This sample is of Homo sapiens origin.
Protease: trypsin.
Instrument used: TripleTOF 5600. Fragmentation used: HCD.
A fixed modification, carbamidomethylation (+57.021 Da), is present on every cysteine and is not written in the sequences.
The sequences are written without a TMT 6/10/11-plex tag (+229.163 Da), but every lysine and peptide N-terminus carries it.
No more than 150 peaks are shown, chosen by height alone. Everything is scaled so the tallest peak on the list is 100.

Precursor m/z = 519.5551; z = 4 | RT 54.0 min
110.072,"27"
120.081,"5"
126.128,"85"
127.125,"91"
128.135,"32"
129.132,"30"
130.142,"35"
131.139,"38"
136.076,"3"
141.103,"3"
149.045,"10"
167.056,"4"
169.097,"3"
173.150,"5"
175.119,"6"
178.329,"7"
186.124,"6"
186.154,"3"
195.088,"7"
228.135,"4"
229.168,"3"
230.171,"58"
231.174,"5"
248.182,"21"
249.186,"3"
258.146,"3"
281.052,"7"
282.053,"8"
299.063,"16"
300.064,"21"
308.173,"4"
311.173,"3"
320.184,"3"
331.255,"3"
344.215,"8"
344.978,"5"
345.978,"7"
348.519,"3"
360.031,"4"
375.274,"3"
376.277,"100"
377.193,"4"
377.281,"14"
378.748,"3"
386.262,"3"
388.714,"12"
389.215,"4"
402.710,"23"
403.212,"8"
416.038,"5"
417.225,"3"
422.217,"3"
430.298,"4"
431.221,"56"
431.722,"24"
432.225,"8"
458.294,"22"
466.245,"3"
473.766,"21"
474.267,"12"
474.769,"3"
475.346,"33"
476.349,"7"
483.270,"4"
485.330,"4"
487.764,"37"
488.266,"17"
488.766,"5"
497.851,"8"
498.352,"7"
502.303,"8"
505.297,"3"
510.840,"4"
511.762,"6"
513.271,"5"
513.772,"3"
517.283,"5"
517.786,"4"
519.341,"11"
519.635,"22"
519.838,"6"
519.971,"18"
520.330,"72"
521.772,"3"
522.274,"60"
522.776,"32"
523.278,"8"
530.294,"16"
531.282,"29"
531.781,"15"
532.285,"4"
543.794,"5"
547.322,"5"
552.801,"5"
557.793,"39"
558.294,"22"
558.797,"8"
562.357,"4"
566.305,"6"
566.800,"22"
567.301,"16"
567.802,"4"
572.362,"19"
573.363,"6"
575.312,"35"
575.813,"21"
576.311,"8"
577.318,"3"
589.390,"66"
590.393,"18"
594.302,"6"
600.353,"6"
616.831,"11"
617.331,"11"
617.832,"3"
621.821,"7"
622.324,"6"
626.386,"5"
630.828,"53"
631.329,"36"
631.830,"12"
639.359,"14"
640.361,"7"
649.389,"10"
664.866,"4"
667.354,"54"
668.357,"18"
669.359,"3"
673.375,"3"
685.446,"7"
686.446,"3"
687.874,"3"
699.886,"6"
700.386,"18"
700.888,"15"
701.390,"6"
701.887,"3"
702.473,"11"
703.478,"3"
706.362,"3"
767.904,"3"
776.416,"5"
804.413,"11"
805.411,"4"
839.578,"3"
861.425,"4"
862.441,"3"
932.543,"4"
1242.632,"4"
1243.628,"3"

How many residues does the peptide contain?
It contains 14 residues.

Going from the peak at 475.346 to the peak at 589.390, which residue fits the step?
Peak-to-peak difference 114.044; matches asparagine (N), residue mass 114.043.

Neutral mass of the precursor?
By the relation M = (m/z − 1.00728) × 4, M is 2074.191 Da.

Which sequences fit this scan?
NWHHGLSAQILNVK [0.99]

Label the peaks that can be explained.
  110.072 immonium H
  126.128 tag reporter
  127.125 tag reporter
  128.135 tag reporter
  129.132 tag reporter
  130.142 tag reporter
  131.139 tag reporter
  195.088 int(HG)
  228.135 int(LN)
  230.171 cleaved tag
  231.174 cleaved tag isotope
  258.146 int(GLS)
  308.173 int(HGL)
  344.215 b1
  376.277 y1
  377.281 y1 isotope
  402.710 b4++
  403.212 b4++ isotope
  422.217 b5-H2O++
  431.221 b5++
  431.722 b5++ isotope
  432.225 b5++ 2nd isotope
  475.346 y2
  476.349 y2 isotope
  487.764 b6++
  488.266 b6++ isotope
  488.766 b6++ 2nd isotope
  502.303 a2
  513.271 b2-NH3
  522.274 b7-H2O++
  522.776 b7-H2O++ isotope
  523.278 b7-H2O++ 2nd isotope
  530.294 b2
  531.282 b7++
  531.781 b7++ isotope
  532.285 b7++ 2nd isotope
  557.793 b8-H2O++
  558.294 b8-H2O++ isotope
  558.797 b8-H2O++ 2nd isotope
  566.800 b8++
  567.301 b8++ isotope
  567.802 b8++ 2nd isotope
  572.362 y3-NH3
  573.363 y3-NH3 isotope
  589.390 y3
  590.393 y3 isotope
  621.821 b9-H2O++
  622.324 b9-H2O++ isotope
  630.828 b9++
  631.329 b9++ isotope
  631.830 b9++ 2nd isotope
  639.359 a3
  640.361 a3 isotope
  667.354 b3
  668.357 b3 isotope
  669.359 b3 2nd isotope
  685.446 y4-NH3
  686.446 y4-NH3 isotope
  702.473 y4
  703.478 y4 isotope
  776.416 a4
  804.413 b4
  805.411 b4 isotope
  1242.632 b9-H2O
  1243.628 b9-H2O isotope

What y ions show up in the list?
y1, y2, y3 and y4.

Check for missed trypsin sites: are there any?
No.

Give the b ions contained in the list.
b1, b2, b3, b4, b5, b6, b7, b8 and b9.

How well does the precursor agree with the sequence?
+3.4 ppm, based on a calculated m/z of 519.5533.